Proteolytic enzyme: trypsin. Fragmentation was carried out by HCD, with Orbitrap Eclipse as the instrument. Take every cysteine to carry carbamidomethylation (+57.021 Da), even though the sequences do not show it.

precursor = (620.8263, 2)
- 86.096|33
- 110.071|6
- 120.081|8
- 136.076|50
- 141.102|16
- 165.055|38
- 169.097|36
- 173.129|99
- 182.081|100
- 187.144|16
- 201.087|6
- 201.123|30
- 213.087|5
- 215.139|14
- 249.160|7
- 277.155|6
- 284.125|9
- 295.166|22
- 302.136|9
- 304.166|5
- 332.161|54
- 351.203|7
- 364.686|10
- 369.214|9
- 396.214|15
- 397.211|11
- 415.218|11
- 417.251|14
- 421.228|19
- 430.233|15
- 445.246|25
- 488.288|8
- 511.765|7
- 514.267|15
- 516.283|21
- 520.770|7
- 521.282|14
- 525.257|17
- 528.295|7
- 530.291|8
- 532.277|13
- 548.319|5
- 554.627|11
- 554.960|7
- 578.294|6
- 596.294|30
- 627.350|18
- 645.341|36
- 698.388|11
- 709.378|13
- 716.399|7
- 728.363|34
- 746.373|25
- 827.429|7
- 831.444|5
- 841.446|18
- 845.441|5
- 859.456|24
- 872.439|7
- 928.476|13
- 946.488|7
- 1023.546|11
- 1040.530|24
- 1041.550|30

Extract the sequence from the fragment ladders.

Precursor neutral mass is 1239.638 Da (m/z 620.8263, charge state 2+).

In the y series, reading runs from the C-terminus and begins at water plus a proton (19.018):
y1 182.081: +163.063 = Y
y2 295.166: +113.085 = L/I
y3 396.214: +101.048 = T
y4 525.257: +129.043 = E
y5 596.294: +71.037 = A
y6 709.378: +113.084 = L/I
y7 872.439: +163.061 = Y
y9 1040.530: +168.091 = tentatively A + P, order unknown
From the last y ion up to MH+: 200.12 = tentatively L/I + S, or T + V, order unknown

b series, read from the N-terminus, beginning at a proton (1.007):
b2 201.123: +200.116 = tentatively L/I + S, or T + V, order unknown
b4 369.214: +168.091 = tentatively A + P, order unknown
b5 532.277: +163.063 = Y
b7 716.399: +184.122 = tentatively A + L/I, order unknown
b8 845.441: +129.042 = E
b9 946.488: +101.047 = T
Difference between MH+ less water and the last b ion: 276.15 = tentatively L/I + Y, order unknown

The steps fix <gap 200.116><gap 168.091>YLAETLY, where a mass stands for residues that they leave open. L is written for L/I.

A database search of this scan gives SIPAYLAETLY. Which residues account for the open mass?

SI accounts for the 200.116 gap (calc. 200.116).
PA accounts for the 168.091 gap (calc. 168.090).
Whole peptide: calculated 1239.639 Da, measured 1239.638.

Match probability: 99%
Matched peaks:
ion	m/z
imm L/I	86.096
imm Y	136.076
internal-PA-CO	141.102
internal-PA	169.097
a2	173.129
y1	182.081
internal-TL-CO	187.144
internal-AE	201.087
b2	201.123
internal-TL	215.139
y2-H2O	277.155
internal-AET-H2O	284.125
y2	295.166
internal-AET	302.136
internal-PAY	332.161
b4-H2O	351.203
b4	369.214
y3	396.214
internal-LAET	415.218
internal-IPAY	445.246
b5-H2O	514.267
internal-PAYLA	516.283
y4	525.257
b5	532.277
y5	596.294
b6-H2O	627.350
b7-H2O	698.388
y6	709.378
b7	716.399
b8-H2O	827.429
b8	845.441
y7	872.439
b9-H2O	928.476
b9	946.488
y9	1040.530